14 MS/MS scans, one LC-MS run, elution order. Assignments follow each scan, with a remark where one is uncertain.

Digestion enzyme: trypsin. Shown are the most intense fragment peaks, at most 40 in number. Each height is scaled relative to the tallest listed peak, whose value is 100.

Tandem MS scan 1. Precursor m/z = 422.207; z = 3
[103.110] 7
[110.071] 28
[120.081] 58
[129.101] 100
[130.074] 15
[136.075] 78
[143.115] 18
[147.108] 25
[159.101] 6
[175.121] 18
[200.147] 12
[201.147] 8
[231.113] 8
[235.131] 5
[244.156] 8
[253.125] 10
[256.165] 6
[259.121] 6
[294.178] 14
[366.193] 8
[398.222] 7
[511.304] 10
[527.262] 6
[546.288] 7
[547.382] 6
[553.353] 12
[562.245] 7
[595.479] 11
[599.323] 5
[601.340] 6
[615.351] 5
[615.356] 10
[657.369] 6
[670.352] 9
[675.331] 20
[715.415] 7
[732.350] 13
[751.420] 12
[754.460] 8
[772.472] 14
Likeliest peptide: FIHEVNDDFK with an M+1 precursor (55%)
What each peak is:
[103.110] 7 (?)
[110.071] 28 (imm H)
[120.081] 58 (imm F)
[129.101] 100 (y1-18)
[130.074] 15 (?)
[136.075] 78 (?)
[143.115] 18 (?)
[147.108] 25 (?)
[159.101] 6 (?)
[175.121] 18 (?)
[200.147] 12 (?)
[201.147] 8 (?)
[231.113] 8 (?)
[235.131] 5 (?)
[244.156] 8 (?)
[253.125] 10 (?)
[256.165] 6 (?)
[259.121] 6 (?)
[294.178] 14 (y2)
[366.193] 8 (?)
[398.222] 7 (b3)
[511.304] 10 (?)
[527.262] 6 (b4)
[546.288] 7 (?)
[547.382] 6 (?)
[553.353] 12 (?)
[562.245] 7 (?)
[595.479] 11 (?)
[599.323] 5 (?)
[601.340] 6 (?)
[615.351] 5 (?)
[615.356] 10 (?)
[657.369] 6 (?)
[670.352] 9 (?)
[675.331] 20 (?)
[715.415] 7 (?)
[732.350] 13 (?)
[751.420] 12 (?)
[754.460] 8 (?)
[772.472] 14 (?)

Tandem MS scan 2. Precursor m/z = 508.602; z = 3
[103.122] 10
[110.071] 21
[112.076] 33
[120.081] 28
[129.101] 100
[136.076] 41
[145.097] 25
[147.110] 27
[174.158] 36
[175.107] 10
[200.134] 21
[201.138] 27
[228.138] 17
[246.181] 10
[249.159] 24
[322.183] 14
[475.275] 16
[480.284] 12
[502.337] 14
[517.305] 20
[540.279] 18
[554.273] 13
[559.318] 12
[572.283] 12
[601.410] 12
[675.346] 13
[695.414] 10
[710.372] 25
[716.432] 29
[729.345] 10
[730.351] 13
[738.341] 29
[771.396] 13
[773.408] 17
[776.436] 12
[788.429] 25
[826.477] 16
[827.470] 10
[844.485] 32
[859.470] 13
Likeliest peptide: IFHSSLQTESFVK with an M+1 precursor (90%)
Calculated mass: 1521.7827 Da; Intensity explained: 26%; Cleavages seen: 4 of 12
What each peak is:
[103.122] 10 (?)
[110.071] 21 (imm H)
[112.076] 33 (?)
[120.081] 28 (imm F)
[129.101] 100 (y1-18)
[136.076] 41 (?)
[145.097] 25 (?)
[147.110] 27 (?)
[174.158] 36 (?)
[175.107] 10 (?)
[200.134] 21 (?)
[201.138] 27 (?)
[228.138] 17 (?)
[246.181] 10 (y2)
[249.159] 24 (?)
[322.183] 14 (?)
[475.275] 16 (?)
[480.284] 12 (y4)
[502.337] 14 (?)
[517.305] 20 (?)
[540.279] 18 (?)
[554.273] 13 (b5-18)
[559.318] 12 (?)
[572.283] 12 (b5)
[601.410] 12 (?)
[675.346] 13 (?)
[695.414] 10 (?)
[710.372] 25 (y6)
[716.432] 29 (?)
[729.345] 10 (?)
[730.351] 13 (?)
[738.341] 29 (?)
[771.396] 13 (?)
[773.408] 17 (?)
[776.436] 12 (?)
[788.429] 25 (?)
[826.477] 16 (?)
[827.470] 10 (?)
[844.485] 32 (?)
[859.470] 13 (?)

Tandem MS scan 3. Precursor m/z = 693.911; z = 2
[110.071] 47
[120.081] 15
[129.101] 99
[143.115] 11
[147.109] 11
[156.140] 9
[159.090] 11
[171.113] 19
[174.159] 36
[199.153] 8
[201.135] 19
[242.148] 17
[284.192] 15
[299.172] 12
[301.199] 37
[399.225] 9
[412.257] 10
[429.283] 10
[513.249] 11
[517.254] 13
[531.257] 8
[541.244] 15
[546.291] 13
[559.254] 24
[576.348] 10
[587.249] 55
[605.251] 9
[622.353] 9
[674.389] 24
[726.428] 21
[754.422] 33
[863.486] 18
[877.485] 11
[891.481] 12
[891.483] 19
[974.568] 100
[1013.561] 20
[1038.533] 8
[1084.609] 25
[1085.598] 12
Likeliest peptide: IGIQPTSIFKPGK with an M+1 precursor (90%)
Calculated mass: 1384.8078 Da; Intensity explained: 41%; Cleavages seen: 4 of 12
What each peak is:
[110.071] 47 (?)
[120.081] 15 (imm F)
[129.101] 99 (y1-18)
[143.115] 11 (?)
[147.109] 11 (?)
[156.140] 9 (?)
[159.090] 11 (?)
[171.113] 19 (b2)
[174.159] 36 (?)
[199.153] 8 (?)
[201.135] 19 (?)
[242.148] 17 (?)
[284.192] 15 (?)
[299.172] 12 (GIQ internal)
[301.199] 37 (?)
[399.225] 9 (PTSI internal)
[412.257] 10 (b4)
[429.283] 10 (y4)
[513.249] 11 (?)
[517.254] 13 (?)
[531.257] 8 (?)
[541.244] 15 (?)
[546.291] 13 (PTSIF internal)
[559.254] 24 (?)
[576.348] 10 (y5)
[587.249] 55 (?)
[605.251] 9 (?)
[622.353] 9 (?)
[674.389] 24 (PTSIFK internal)
[726.428] 21 (?)
[754.422] 33 (?)
[863.486] 18 (?)
[877.485] 11 (?)
[891.481] 12 (?)
[891.483] 19 (?)
[974.568] 100 (y9)
[1013.561] 20 (?)
[1038.533] 8 (?)
[1084.609] 25 (y10-18)
[1085.598] 12 (y10-17)

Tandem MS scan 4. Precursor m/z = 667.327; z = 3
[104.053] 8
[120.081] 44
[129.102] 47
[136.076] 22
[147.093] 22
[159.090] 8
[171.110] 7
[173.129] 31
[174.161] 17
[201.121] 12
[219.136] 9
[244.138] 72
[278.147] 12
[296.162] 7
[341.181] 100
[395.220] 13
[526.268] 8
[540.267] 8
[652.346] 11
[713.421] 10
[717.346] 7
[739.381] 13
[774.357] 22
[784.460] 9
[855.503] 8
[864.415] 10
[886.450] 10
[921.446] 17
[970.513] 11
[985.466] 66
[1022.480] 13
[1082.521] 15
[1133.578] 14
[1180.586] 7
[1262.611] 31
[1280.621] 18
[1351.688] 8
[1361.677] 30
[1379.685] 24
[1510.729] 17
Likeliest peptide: GWNVNHGVITFGTDAGPEK with an M+1 precursor (90%)
Calculated mass: 1997.9595 Da; Intensity explained: 21%; Cleavages seen: 5 of 18
What each peak is:
[104.053] 8 (?)
[120.081] 44 (imm F)
[129.102] 47 (y1-18)
[136.076] 22 (?)
[147.093] 22 (?)
[159.090] 8 (imm W)
[171.110] 7 (?)
[173.129] 31 (?)
[174.161] 17 (?)
[201.121] 12 (?)
[219.136] 9 (?)
[244.138] 72 (?)
[278.147] 12 (?)
[296.162] 7 (?)
[341.181] 100 (?)
[395.220] 13 (?)
[526.268] 8 (?)
[540.267] 8 (?)
[652.346] 11 (?)
[713.421] 10 (?)
[717.346] 7 (y7)
[739.381] 13 (?)
[774.357] 22 (y8)
[784.460] 9 (?)
[855.503] 8 (?)
[864.415] 10 (b8)
[886.450] 10 (?)
[921.446] 17 (y9)
[970.513] 11 (?)
[985.466] 66 (?)
[1022.480] 13 (y10)
[1082.521] 15 (?)
[1133.578] 14 (?)
[1180.586] 7 (?)
[1262.611] 31 (?)
[1280.621] 18 (?)
[1351.688] 8 (?)
[1361.677] 30 (?)
[1379.685] 24 (?)
[1510.729] 17 (?)

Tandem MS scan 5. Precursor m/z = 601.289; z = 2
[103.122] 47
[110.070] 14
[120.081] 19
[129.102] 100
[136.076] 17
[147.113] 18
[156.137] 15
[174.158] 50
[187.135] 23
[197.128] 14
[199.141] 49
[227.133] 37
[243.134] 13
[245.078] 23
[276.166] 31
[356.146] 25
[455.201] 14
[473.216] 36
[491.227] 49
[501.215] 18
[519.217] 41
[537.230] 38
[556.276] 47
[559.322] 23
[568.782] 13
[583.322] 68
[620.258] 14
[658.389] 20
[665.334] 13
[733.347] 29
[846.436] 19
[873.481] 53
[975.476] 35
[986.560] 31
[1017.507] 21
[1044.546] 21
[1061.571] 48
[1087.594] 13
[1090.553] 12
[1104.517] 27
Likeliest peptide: PEEILNDDTR (99%)
Calculated mass: 1200.5622 Da; Intensity explained: 15%; Cleavages seen: 6 of 9
What each peak is:
[103.122] 47 (?)
[110.070] 14 (?)
[120.081] 19 (?)
[129.102] 100 (?)
[136.076] 17 (?)
[147.113] 18 (?)
[156.137] 15 (?)
[174.158] 50 (?)
[187.135] 23 (?)
[197.128] 14 (?)
[199.141] 49 (?)
[227.133] 37 (?)
[243.134] 13 (?)
[245.078] 23 (?)
[276.166] 31 (y2)
[356.146] 25 (b3)
[455.201] 14 (?)
[473.216] 36 (?)
[491.227] 49 (?)
[501.215] 18 (?)
[519.217] 41 (?)
[537.230] 38 (?)
[556.276] 47 (?)
[559.322] 23 (?)
[568.782] 13 (?)
[583.322] 68 (?)
[620.258] 14 (y5)
[658.389] 20 (?)
[665.334] 13 (?)
[733.347] 29 (y6)
[846.436] 19 (y7)
[873.481] 53 (?)
[975.476] 35 (y8)
[986.560] 31 (?)
[1017.507] 21 (?)
[1044.546] 21 (?)
[1061.571] 48 (?)
[1087.594] 13 (?)
[1090.553] 12 (?)
[1104.517] 27 (y9)

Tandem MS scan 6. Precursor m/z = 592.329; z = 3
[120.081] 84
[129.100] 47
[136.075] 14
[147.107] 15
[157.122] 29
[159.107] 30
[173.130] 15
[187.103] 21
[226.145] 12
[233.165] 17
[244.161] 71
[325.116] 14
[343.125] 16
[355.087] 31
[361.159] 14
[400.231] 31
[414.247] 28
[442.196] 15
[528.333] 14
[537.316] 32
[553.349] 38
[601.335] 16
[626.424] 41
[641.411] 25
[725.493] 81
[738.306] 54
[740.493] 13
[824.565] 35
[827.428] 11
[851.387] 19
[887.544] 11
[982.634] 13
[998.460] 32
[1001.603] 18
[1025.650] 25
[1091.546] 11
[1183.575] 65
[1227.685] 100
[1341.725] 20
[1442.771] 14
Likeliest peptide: LAFTNPENFVLKPQR with an M+1 precursor (99%)
Calculated mass: 1772.9574 Da; Intensity explained: 28%; Cleavages seen: 8 of 14
What each peak is:
[120.081] 84 (imm F)
[129.100] 47 (?)
[136.075] 14 (?)
[147.107] 15 (?)
[157.122] 29 (?)
[159.107] 30 (?)
[173.130] 15 (?)
[187.103] 21 (?)
[226.145] 12 (?)
[233.165] 17 (?)
[244.161] 71 (?)
[325.116] 14 (?)
[343.125] 16 (?)
[355.087] 31 (?)
[361.159] 14 (?)
[400.231] 31 (y3)
[414.247] 28 (?)
[442.196] 15 (TNPE internal)
[528.333] 14 (y4)
[537.316] 32 (?)
[553.349] 38 (?)
[601.335] 16 (?)
[626.424] 41 (?)
[641.411] 25 (y5)
[725.493] 81 (?)
[738.306] 54 (?)
[740.493] 13 (?)
[824.565] 35 (?)
[827.428] 11 (?)
[851.387] 19 (?)
[887.544] 11 (y7)
[982.634] 13 (?)
[998.460] 32 (?)
[1001.603] 18 (y8)
[1025.650] 25 (?)
[1091.546] 11 (?)
[1183.575] 65 (?)
[1227.685] 100 (y10)
[1341.725] 20 (y11)
[1442.771] 14 (y12)

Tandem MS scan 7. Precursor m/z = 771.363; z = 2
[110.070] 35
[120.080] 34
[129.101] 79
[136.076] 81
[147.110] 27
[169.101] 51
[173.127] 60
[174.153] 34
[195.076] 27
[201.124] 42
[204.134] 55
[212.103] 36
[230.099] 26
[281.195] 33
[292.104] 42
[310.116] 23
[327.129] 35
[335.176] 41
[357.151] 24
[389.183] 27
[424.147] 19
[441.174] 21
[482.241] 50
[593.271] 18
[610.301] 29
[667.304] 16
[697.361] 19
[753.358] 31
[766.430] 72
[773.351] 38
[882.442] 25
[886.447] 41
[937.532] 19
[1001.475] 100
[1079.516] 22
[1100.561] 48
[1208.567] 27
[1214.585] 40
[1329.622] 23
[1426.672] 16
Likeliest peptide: NPDNVDLYQFMGK with an M+1 precursor (99%)
Calculated mass: 1539.7028 Da; Intensity explained: 56%; Cleavages seen: 11 of 12
What each peak is:
[110.070] 35 (?)
[120.080] 34 (imm F)
[129.101] 79 (y1-18)
[136.076] 81 (imm Y)
[147.110] 27 (?)
[169.101] 51 (?)
[173.127] 60 (?)
[174.153] 34 (?)
[195.076] 27 (b2-17)
[201.124] 42 (?)
[204.134] 55 (y2)
[212.103] 36 (b2)
[230.099] 26 (?)
[281.195] 33 (?)
[292.104] 42 (?)
[310.116] 23 (?)
[327.129] 35 (b3)
[335.176] 41 (y3)
[357.151] 24 (?)
[389.183] 27 (?)
[424.147] 19 (b4-17)
[441.174] 21 (b4)
[482.241] 50 (y4)
[593.271] 18 (y5-17)
[610.301] 29 (y5)
[667.304] 16 (?)
[697.361] 19 (?)
[753.358] 31 (?)
[766.430] 72 (?)
[773.351] 38 (y6)
[882.442] 25 (?)
[886.447] 41 (y7)
[937.532] 19 (?)
[1001.475] 100 (y8)
[1079.516] 22 (?)
[1100.561] 48 (y9)
[1208.567] 27 (?)
[1214.585] 40 (y10)
[1329.622] 23 (y11)
[1426.672] 16 (y12)

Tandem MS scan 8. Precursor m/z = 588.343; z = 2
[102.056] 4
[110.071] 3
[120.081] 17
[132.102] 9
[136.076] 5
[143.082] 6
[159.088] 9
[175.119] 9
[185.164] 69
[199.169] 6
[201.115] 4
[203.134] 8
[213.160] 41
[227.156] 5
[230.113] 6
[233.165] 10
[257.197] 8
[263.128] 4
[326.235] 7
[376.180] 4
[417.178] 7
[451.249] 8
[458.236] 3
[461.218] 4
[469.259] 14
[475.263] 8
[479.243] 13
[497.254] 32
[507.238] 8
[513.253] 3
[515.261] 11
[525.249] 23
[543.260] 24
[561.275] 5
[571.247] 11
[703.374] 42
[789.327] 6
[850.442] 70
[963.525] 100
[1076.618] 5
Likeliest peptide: VILFDINSVR (70%) / VILFDLNSVR (30%)
The sequence fits with Ile and with Leu.
What each peak is for the first candidate:
[102.056] 4 (?)
[110.071] 3 (?)
[120.081] 17 (imm F)
[132.102] 9 (?)
[136.076] 5 (?)
[143.082] 6 (?)
[159.088] 9 (?)
[175.119] 9 (y1)
[185.164] 69 (a2)
[199.169] 6 (?)
[201.115] 4 (?)
[203.134] 8 (?)
[213.160] 41 (b2)
[227.156] 5 (?)
[230.113] 6 (?)
[233.165] 10 (?)
[257.197] 8 (?)
[263.128] 4 (?)
[326.235] 7 (?)
[376.180] 4 (?)
[417.178] 7 (?)
[451.249] 8 (?)
[458.236] 3 (y4-17)
[461.218] 4 (?)
[469.259] 14 (?)
[475.263] 8 (y4)
[479.243] 13 (?)
[497.254] 32 (?)
[507.238] 8 (?)
[513.253] 3 (?)
[515.261] 11 (?)
[525.249] 23 (?)
[543.260] 24 (?)
[561.275] 5 (?)
[571.247] 11 (?)
[703.374] 42 (y6)
[789.327] 6 (?)
[850.442] 70 (y7)
[963.525] 100 (y8)
[1076.618] 5 (y9)

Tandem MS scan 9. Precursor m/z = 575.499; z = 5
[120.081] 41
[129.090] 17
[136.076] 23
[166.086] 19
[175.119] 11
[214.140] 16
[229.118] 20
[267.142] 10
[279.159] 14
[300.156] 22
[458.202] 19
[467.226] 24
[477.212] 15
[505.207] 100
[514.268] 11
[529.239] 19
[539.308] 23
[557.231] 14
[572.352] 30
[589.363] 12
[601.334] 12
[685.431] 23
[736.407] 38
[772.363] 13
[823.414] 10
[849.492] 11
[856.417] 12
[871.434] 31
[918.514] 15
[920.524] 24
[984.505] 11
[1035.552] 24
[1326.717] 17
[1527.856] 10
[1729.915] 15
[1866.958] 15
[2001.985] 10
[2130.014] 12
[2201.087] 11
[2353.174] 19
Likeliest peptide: QILYDELEHSDFRPYLQALNIHR with an M+3 precursor (85%)
Calculated mass: 2869.4511 Da; Intensity explained: 26%; Cleavages seen: 6 of 22
What each peak is:
[120.081] 41 (imm F)
[129.090] 17 (?)
[136.076] 23 (imm Y)
[166.086] 19 (?)
[175.119] 11 (y1)
[214.140] 16 (?)
[229.118] 20 (?)
[267.142] 10 (?)
[279.159] 14 (?)
[300.156] 22 (?)
[458.202] 19 (?)
[467.226] 24 (LEHS internal)
[477.212] 15 (?)
[505.207] 100 (?)
[514.268] 11 (?)
[529.239] 19 (?)
[539.308] 23 (y4)
[557.231] 14 (?)
[572.352] 30 (?)
[589.363] 12 (?)
[601.334] 12 (?)
[685.431] 23 (?)
[736.407] 38 (?)
[772.363] 13 (?)
[823.414] 10 (?)
[849.492] 11 (?)
[856.417] 12 (?)
[871.434] 31 (?)
[918.514] 15 (?)
[920.524] 24 (?)
[984.505] 11 (?)
[1035.552] 24 (?)
[1326.717] 17 (?)
[1527.856] 10 (y12)
[1729.915] 15 (y14)
[1866.958] 15 (y15)
[2001.985] 10 (b16-18)
[2130.014] 12 (b17-18)
[2201.087] 11 (?)
[2353.174] 19 (y19)

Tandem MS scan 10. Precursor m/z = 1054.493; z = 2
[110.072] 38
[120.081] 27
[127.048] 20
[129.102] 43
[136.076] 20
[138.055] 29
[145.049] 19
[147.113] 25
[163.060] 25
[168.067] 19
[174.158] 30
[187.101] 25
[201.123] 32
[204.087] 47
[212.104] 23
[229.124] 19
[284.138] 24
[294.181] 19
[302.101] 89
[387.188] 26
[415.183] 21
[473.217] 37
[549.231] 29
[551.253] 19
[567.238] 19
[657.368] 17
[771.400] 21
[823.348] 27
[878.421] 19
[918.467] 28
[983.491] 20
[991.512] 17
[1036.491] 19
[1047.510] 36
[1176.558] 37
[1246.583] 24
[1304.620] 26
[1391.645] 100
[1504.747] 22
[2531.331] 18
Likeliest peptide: ADDISTLSQEEFNSYLFK with an M+1 precursor (99%)
Calculated mass: 2105.9793 Da; Intensity explained: 51%; Cleavages seen: 12 of 17
What each peak is:
[110.072] 38 (?)
[120.081] 27 (imm F)
[127.048] 20 (?)
[129.102] 43 (y1-18)
[136.076] 20 (imm Y)
[138.055] 29 (?)
[145.049] 19 (?)
[147.113] 25 (y1)
[163.060] 25 (?)
[168.067] 19 (?)
[174.158] 30 (?)
[187.101] 25 (?)
[201.123] 32 (IS internal)
[204.087] 47 (?)
[212.104] 23 (?)
[229.124] 19 (?)
[284.138] 24 (?)
[294.181] 19 (y2)
[302.101] 89 (b3)
[387.188] 26 (a4)
[415.183] 21 (b4)
[473.217] 37 (?)
[549.231] 29 (?)
[551.253] 19 (?)
[567.238] 19 (?)
[657.368] 17 (y5)
[771.400] 21 (y6)
[823.348] 27 (?)
[878.421] 19 (?)
[918.467] 28 (y7)
[983.491] 20 (?)
[991.512] 17 (?)
[1036.491] 19 (?)
[1047.510] 36 (y8)
[1176.558] 37 (y9)
[1246.583] 24 (?)
[1304.620] 26 (y10)
[1391.645] 100 (y11)
[1504.747] 22 (y12)
[2531.331] 18 (?)

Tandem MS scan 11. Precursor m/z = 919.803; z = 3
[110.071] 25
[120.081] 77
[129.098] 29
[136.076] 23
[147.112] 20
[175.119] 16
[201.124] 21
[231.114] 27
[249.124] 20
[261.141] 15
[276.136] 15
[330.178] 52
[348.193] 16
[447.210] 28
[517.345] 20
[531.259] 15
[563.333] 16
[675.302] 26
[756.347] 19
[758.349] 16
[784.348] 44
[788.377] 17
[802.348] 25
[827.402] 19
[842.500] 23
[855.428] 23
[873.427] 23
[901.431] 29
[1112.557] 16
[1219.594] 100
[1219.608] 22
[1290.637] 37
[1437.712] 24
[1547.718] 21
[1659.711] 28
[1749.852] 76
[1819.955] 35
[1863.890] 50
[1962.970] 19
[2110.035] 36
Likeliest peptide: FTVVSIFVNPSQFAPSEDLDKYPR with an M+1 precursor (90%)
Calculated mass: 2755.3857 Da; Intensity explained: 55%; Cleavages seen: 11 of 23
What each peak is:
[110.071] 25 (?)
[120.081] 77 (imm F)
[129.098] 29 (?)
[136.076] 23 (imm Y)
[147.112] 20 (?)
[175.119] 16 (y1)
[201.124] 21 (TV internal)
[231.114] 27 (b2-18)
[249.124] 20 (b2)
[261.141] 15 (?)
[276.136] 15 (QF internal)
[330.178] 52 (b3-18)
[348.193] 16 (b3)
[447.210] 28 (?)
[517.345] 20 (?)
[531.259] 15 (PSQFA internal)
[563.333] 16 (y4)
[675.302] 26 (?)
[756.347] 19 (?)
[758.349] 16 (?)
[784.348] 44 (?)
[788.377] 17 (?)
[802.348] 25 (?)
[827.402] 19 (?)
[842.500] 23 (?)
[855.428] 23 (?)
[873.427] 23 (?)
[901.431] 29 (?)
[1112.557] 16 (?)
[1219.594] 100 (y10)
[1219.608] 22 (?)
[1290.637] 37 (y11)
[1437.712] 24 (y12)
[1547.718] 21 (?)
[1659.711] 28 (?)
[1749.852] 76 (y15)
[1819.955] 35 (?)
[1863.890] 50 (y16)
[1962.970] 19 (y17)
[2110.035] 36 (y18)

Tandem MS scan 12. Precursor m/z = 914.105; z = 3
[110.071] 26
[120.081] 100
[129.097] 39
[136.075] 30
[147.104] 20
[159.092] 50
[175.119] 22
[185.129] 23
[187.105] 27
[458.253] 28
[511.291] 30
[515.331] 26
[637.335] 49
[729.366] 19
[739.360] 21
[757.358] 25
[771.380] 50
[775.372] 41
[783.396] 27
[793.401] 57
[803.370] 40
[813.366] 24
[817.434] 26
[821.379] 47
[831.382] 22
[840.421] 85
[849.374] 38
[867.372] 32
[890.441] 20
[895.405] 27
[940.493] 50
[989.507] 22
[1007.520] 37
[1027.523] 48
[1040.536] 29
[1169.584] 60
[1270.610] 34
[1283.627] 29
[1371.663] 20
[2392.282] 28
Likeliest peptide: HLSGELPSSVFEWDQSFYDGLVAR with an M+1 precursor (90%)
Calculated mass: 2738.2976 Da; Intensity explained: 38%; Cleavages seen: 8 of 23
What each peak is:
[110.071] 26 (imm H)
[120.081] 100 (imm F)
[129.097] 39 (?)
[136.075] 30 (imm Y)
[147.104] 20 (?)
[159.092] 50 (imm W)
[175.119] 22 (y1)
[185.129] 23 (?)
[187.105] 27 (?)
[458.253] 28 (?)
[511.291] 30 (?)
[515.331] 26 (y5)
[637.335] 49 (b6)
[729.366] 19 (?)
[739.360] 21 (?)
[757.358] 25 (?)
[771.380] 50 (?)
[775.372] 41 (?)
[783.396] 27 (?)
[793.401] 57 (?)
[803.370] 40 (?)
[813.366] 24 (?)
[817.434] 26 (?)
[821.379] 47 (?)
[831.382] 22 (?)
[840.421] 85 (?)
[849.374] 38 (?)
[867.372] 32 (?)
[890.441] 20 (b9-18)
[895.405] 27 (?)
[940.493] 50 (y8)
[989.507] 22 (b10-18)
[1007.520] 37 (b10)
[1027.523] 48 (y9)
[1040.536] 29 (?)
[1169.584] 60 (?)
[1270.610] 34 (y11)
[1283.627] 29 (b12)
[1371.663] 20 (?)
[2392.282] 28 (?)

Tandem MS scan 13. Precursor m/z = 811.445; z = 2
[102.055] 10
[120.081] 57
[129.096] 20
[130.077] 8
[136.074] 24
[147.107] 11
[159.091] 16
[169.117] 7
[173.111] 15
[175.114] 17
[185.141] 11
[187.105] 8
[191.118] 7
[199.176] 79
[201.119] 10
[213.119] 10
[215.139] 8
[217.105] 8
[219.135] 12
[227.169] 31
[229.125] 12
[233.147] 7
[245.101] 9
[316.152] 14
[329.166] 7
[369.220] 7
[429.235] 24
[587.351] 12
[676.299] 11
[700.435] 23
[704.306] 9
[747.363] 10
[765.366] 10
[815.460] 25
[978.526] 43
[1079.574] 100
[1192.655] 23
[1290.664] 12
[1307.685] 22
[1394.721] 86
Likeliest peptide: LISDITYDIIEAVR with an M+1 precursor (99%)
Calculated mass: 1619.8770 Da; Intensity explained: 51%; Cleavages seen: 8 of 13
What each peak is:
[102.055] 10 (imm E)
[120.081] 57 (?)
[129.096] 20 (?)
[130.077] 8 (?)
[136.074] 24 (imm Y)
[147.107] 11 (?)
[159.091] 16 (?)
[169.117] 7 (?)
[173.111] 15 (?)
[175.114] 17 (?)
[185.141] 11 (?)
[187.105] 8 (?)
[191.118] 7 (?)
[199.176] 79 (?)
[201.119] 10 (?)
[213.119] 10 (?)
[215.139] 8 (IT internal)
[217.105] 8 (?)
[219.135] 12 (?)
[227.169] 31 (?)
[229.125] 12 (?)
[233.147] 7 (?)
[245.101] 9 (?)
[316.152] 14 (ISD internal)
[329.166] 7 (?)
[369.220] 7 (?)
[429.235] 24 (b4)
[587.351] 12 (y5)
[676.299] 11 (?)
[700.435] 23 (y6)
[704.306] 9 (?)
[747.363] 10 (?)
[765.366] 10 (?)
[815.460] 25 (y7)
[978.526] 43 (y8)
[1079.574] 100 (y9)
[1192.655] 23 (y10)
[1290.664] 12 (y11-17)
[1307.685] 22 (y11)
[1394.721] 86 (y12)

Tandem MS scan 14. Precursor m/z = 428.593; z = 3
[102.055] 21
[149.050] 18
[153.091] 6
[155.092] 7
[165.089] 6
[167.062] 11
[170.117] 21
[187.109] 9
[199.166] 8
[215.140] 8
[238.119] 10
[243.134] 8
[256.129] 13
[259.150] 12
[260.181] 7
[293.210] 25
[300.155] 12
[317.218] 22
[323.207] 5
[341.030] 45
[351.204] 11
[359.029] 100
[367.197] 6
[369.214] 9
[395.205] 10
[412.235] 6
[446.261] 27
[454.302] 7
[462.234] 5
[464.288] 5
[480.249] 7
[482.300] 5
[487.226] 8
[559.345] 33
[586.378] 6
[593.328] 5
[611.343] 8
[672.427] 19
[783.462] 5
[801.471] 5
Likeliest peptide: GPTLIELLEGLK with an M+1 precursor (99%)
Calculated mass: 1281.7544 Da; Intensity explained: 39%; Cleavages seen: 7 of 11
What each peak is:
[102.055] 21 (imm E)
[149.050] 18 (?)
[153.091] 6 (?)
[155.092] 7 (?)
[165.089] 6 (?)
[167.062] 11 (?)
[170.117] 21 (?)
[187.109] 9 (?)
[199.166] 8 (?)
[215.140] 8 (?)
[238.119] 10 (b3-18)
[243.134] 8 (?)
[256.129] 13 (b3)
[259.150] 12 (?)
[260.181] 7 (?)
[293.210] 25 (?)
[300.155] 12 (LEG internal)
[317.218] 22 (y3)
[323.207] 5 (?)
[341.030] 45 (?)
[351.204] 11 (b4-18)
[359.029] 100 (?)
[367.197] 6 (?)
[369.214] 9 (b4)
[395.205] 10 (?)
[412.235] 6 (?)
[446.261] 27 (y4)
[454.302] 7 (a5)
[462.234] 5 (?)
[464.288] 5 (b5-18)
[480.249] 7 (?)
[482.300] 5 (b5)
[487.226] 8 (?)
[559.345] 33 (y5)
[586.378] 6 (?)
[593.328] 5 (b6-18)
[611.343] 8 (b6)
[672.427] 19 (y6)
[783.462] 5 (y7-18)
[801.471] 5 (y7)